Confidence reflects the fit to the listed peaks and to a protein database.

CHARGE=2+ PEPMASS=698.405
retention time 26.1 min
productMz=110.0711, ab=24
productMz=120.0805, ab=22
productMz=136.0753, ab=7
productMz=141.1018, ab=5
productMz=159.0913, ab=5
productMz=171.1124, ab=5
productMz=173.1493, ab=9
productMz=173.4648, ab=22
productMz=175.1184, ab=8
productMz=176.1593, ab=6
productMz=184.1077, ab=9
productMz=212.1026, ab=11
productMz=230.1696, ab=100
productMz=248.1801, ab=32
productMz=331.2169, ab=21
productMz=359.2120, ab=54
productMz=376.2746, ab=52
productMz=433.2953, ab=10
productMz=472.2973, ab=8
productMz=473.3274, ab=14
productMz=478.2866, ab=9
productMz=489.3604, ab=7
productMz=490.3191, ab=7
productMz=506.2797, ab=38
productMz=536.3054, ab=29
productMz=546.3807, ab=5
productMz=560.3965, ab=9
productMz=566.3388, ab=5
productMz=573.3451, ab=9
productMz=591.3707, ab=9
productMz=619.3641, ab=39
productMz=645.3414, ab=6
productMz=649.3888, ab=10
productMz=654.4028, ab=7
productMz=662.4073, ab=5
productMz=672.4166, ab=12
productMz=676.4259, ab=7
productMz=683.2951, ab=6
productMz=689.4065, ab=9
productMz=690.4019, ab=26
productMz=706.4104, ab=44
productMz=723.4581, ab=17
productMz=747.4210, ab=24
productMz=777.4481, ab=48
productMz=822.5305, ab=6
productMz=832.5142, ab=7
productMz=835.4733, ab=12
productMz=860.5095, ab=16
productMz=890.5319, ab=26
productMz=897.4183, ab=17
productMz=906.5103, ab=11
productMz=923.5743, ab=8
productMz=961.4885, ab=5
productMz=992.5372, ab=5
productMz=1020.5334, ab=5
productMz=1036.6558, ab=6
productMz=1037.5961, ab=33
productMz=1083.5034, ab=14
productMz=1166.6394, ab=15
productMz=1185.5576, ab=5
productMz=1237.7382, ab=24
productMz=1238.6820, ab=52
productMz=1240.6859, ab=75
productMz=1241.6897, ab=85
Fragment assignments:
- whole tag, 230.1696
- b1, 359.2120
- y1, 376.2746
- y5, 777.4481
- y4, 706.4104
- b3, 619.3641
- b2, 506.2797
- y7, 1037.5961
- y2, 536.3054
- b4, 690.4019
- y6, 890.5319
- b5, 747.4210
- Imm-F, 120.0805
- a1, 331.2169
- b6, 860.5095
- y3, 649.3888
- a2, 478.2866
- a3, 591.3707
- p-H2O^2, 689.4065
- a6, 832.5142
- internal-GI, 171.1124
- a7, 992.5372
- a4, 662.4073
- b7, 1020.5334
Suggested sequence: [TMT6plex]-EFLAGIC[Carbamidomethyl]K[TMT6plex] 0.99
Chemical formula: C58[13C]8H108N12[15N]2O16S; Explained intensity: 51%; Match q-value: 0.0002; From protein: GTPase-activating protein gyp2-like protein (CTHT_0007900, G0RZW8); Location: 656-663; Measured neutral mass: 1394.795 Da; Order not shown by the fragments: none

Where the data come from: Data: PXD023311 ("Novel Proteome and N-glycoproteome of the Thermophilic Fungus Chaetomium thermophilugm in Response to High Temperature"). Organism: Thermochaetoides thermophila. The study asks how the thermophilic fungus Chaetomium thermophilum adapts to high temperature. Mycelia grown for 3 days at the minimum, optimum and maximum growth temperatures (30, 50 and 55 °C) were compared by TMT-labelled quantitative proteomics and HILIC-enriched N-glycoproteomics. Recorded for this sample: strain: CGMCC 3.17990; material: mycelium; medium: CCM medium; time: 3 days growth; temperature: 30, 50 and 55 °C mixed in one TMT set; fraction: 15. Protein cleavage by trypsin. Acquisition: HCD on Q Exactive Plus.